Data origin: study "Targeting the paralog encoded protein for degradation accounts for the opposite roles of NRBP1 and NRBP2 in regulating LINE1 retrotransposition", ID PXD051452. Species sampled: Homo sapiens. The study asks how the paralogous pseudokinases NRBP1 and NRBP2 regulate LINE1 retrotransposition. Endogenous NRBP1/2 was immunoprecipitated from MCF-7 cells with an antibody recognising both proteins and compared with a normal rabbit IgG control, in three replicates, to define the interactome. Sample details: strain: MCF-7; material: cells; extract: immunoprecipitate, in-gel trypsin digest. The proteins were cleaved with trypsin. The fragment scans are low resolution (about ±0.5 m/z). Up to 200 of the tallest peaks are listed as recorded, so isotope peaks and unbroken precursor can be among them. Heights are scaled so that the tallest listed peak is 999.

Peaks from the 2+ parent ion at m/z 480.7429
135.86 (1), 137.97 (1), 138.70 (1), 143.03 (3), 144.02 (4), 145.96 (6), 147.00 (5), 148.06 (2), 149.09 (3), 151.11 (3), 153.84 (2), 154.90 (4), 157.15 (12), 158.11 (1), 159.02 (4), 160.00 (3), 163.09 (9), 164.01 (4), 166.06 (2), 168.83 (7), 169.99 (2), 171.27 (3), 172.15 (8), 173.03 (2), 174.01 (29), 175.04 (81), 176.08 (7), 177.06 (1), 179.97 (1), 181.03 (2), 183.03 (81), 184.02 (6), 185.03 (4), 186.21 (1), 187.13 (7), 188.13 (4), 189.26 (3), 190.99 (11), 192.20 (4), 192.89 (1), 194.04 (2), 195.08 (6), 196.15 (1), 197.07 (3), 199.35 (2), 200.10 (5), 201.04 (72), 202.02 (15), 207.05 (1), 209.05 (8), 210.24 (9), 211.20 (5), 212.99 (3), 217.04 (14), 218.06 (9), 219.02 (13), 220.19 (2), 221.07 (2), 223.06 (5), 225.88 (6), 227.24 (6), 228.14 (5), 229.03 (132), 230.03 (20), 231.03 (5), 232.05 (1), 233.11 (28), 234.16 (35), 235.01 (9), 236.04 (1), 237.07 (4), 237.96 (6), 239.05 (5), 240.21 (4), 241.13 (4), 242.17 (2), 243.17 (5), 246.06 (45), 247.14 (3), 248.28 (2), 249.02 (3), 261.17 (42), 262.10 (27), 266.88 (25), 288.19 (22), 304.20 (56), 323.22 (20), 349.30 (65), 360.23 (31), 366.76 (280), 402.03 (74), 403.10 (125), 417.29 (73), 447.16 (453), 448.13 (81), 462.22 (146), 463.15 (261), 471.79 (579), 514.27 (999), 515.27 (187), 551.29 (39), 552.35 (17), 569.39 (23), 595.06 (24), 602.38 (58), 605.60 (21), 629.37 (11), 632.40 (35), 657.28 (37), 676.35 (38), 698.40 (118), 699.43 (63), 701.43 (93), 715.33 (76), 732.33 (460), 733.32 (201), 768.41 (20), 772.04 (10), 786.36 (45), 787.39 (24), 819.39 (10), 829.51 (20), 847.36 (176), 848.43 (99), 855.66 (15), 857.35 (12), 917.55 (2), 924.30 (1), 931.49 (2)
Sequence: LDW[Dioxidation]PIER
Certainty: 90%
Formula: C43H65N11O14
Calculated mass: 959.4712 Da
Error: +0.0 ppm
Intensity explained: 67%
Protein: SH3KBP1-binding protein 1 (SHKBP1, Q8TBC3)
Location: 234-240
Observed mass: 959.471 Da
Order not shown by the fragments: none
Ions assigned: [(175.04, "y1+"), (201.04, "a2+"), (229.03, "b2+"), (304.20, "y2+"), (366.76, "y5++"), (417.29, "y3+"), (447.16, "b3+"), (448.13, "b3+ isotope"), (471.79, "precursor-H2O++"), (514.27, "y4+"), (515.27, "y4+ isotope"), (657.28, "b5+"), (715.33, "y5-NH3+"), (732.33, "y5+"), (733.32, "y5+ isotope"), (786.36, "b6+"), (787.39, "b6+ isotope"), (847.36, "y6+"), (848.43, "y6+ isotope")]